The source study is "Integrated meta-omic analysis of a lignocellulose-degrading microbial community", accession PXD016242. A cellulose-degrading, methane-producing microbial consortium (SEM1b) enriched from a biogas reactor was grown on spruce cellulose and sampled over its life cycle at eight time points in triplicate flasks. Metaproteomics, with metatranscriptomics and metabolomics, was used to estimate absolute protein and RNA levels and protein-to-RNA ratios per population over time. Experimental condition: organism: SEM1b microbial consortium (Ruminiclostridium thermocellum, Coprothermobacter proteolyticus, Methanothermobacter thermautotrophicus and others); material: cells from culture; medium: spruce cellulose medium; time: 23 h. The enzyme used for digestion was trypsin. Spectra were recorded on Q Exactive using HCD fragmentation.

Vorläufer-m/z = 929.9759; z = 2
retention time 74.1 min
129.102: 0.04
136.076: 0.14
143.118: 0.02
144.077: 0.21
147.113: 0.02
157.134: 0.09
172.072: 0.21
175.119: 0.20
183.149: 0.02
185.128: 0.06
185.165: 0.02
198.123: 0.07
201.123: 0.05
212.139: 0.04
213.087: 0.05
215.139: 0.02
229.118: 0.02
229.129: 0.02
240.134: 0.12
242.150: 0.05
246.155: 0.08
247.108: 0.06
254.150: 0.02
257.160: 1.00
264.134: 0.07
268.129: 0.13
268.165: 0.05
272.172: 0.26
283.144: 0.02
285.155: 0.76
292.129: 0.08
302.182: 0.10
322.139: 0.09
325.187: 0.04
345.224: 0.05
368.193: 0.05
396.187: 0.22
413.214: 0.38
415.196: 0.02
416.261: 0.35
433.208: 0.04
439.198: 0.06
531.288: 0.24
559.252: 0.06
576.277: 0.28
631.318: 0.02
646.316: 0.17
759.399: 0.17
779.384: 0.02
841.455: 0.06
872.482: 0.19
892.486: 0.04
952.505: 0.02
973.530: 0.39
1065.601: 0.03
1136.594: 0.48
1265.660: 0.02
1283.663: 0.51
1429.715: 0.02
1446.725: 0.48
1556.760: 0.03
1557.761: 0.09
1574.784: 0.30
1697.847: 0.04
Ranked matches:
#1 [+57.0215]-NLQYFYTLIDDAVAR	likely
Annotation: 257.160 a2; 285.155 b2; 1283.663 y11; 1136.594 y10; 1446.725 y12; 973.530 y9; 413.214 b3; 416.261 y4; 1574.784 y13; 576.277 b4; 531.288 y5; 396.187 b3-NH3; 172.072 b1; 144.077 a1; 175.119 y1; 872.482 y8; 759.399 y7; 646.316 y6; 136.076 immonium Y; 268.129 b2-NH3; 1557.761 y13-NH3; 292.129 int QY; 246.155 y2; 264.134 int QY-CO; 559.252 b4-NH3; 439.198 int QYF; 345.224 y3; 201.123 int ID-CO; 242.150 int LQ; 215.139 int TL; 229.118 int ID; 229.129 y2-NH3; 1265.660 y11-H2O; 779.384 y13-NH3 2+